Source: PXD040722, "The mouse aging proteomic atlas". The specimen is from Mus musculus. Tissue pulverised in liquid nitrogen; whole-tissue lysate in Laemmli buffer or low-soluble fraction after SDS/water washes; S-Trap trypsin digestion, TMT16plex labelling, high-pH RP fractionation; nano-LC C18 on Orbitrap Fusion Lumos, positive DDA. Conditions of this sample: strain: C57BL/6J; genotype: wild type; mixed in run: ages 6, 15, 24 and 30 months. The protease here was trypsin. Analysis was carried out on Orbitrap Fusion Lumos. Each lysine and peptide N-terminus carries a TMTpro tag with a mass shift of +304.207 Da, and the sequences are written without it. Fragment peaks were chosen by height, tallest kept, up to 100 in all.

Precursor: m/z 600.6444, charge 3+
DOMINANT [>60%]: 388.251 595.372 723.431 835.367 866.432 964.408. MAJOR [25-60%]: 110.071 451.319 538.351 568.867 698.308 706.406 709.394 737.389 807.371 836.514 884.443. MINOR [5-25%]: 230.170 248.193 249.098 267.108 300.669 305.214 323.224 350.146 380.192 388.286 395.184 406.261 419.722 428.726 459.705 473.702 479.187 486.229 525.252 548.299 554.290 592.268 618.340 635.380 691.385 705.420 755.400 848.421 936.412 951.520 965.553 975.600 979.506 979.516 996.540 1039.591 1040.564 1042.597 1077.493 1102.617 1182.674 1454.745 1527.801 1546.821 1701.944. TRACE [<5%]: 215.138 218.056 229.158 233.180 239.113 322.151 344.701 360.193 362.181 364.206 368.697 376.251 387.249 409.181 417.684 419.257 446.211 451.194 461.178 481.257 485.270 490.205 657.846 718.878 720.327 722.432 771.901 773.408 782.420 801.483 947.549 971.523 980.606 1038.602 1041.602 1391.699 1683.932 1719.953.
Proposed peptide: T[Phospho]PDHEIQGSK
Estimated confidence: 0.99
Mods: phosphorylation on T1
Matched intensity: 61%
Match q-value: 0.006
Protein match: Myotilin (Myot, Q9JIF9)
Location: 144-153
Protein's organism: Mus musculus
Measured neutral mass: 1798.911 Da
Fragment assignments:
451.319,y1
538.351,y2
595.372,y3
723.431,y4
836.514,y5
965.553,y6
1102.617,y7
657.846,y9++
486.229,b1
698.308,b3
835.367,b4
964.408,b5
1077.493,b6
705.420,y4-H2O
706.406,y4-NH3
947.549,y6-H2O
737.389,b4-H3PO4
409.181,b4-H2O++
866.432,b5-H3PO4
473.702,b5-H2O++
979.516,b6-H3PO4
554.290,b7-H3PO4++
807.371,a4
936.412,a5
239.113,int(HE-CO)
249.098,int(HE-H2O)
267.108,int(HE)
350.146,int(PDH)
362.181,int(HEI-H2O)
380.192,int(HEI)
479.187,int(PDHE)
592.268,int(PDHEI)
720.327,int(PDHEIQ)
110.071,immonium H
305.214,intact tag